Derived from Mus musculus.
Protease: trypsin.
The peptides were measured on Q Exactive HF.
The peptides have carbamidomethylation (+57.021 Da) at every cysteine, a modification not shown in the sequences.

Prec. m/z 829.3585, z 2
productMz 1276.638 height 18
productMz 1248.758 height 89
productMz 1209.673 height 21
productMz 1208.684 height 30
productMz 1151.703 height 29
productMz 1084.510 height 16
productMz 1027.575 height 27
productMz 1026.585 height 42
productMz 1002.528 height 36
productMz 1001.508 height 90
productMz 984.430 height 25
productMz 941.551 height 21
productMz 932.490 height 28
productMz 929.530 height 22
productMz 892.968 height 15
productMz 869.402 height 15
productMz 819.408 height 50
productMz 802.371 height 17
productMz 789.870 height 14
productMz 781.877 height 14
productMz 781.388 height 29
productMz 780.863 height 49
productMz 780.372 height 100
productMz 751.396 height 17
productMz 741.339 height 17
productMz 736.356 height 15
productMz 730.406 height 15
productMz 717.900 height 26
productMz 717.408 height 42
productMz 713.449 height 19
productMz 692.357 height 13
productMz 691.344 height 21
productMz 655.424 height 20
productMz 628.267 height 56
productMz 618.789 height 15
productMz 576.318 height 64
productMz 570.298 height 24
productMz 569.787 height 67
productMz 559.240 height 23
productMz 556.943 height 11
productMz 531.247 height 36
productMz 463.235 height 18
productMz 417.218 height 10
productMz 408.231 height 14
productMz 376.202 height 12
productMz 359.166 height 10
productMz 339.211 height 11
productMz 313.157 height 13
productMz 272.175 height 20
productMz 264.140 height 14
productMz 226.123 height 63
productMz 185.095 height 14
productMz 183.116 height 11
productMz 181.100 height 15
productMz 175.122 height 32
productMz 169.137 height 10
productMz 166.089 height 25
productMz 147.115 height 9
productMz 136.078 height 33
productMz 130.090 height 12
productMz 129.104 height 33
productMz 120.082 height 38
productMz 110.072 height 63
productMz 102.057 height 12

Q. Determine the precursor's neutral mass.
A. First m/z − 1.00728, then × 2: 1656.702 Da.

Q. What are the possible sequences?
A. (-17.03)-QFYHS(+79.97)IQDLSGGSR (prob. 0.99)

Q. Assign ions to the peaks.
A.
Imm-H	110.072
Imm-F	120.082
Imm-Y	136.078
y1	175.122
y4-17	359.166
y4	376.202
y5	463.235
b4	559.240
y11-98^2+	569.787
y6	576.318
y11^2+	618.789
b5-98	628.267
y7	691.344
b6-98	741.339
prec-98^2+	780.372
y8-17	802.371
y8	819.408
b7-98	869.402
y9	932.490
b8-98	984.430
y10-98	1001.508

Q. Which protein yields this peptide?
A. Serine/threonine-protein kinase A-Raf (Araf, P04627), residues 153 to 166.

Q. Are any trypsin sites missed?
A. None present.

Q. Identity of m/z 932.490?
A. The peak at m/z 932.490 is y9: the last 9 residues (IQDLSGGSR), charge 1+.

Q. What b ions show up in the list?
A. b4.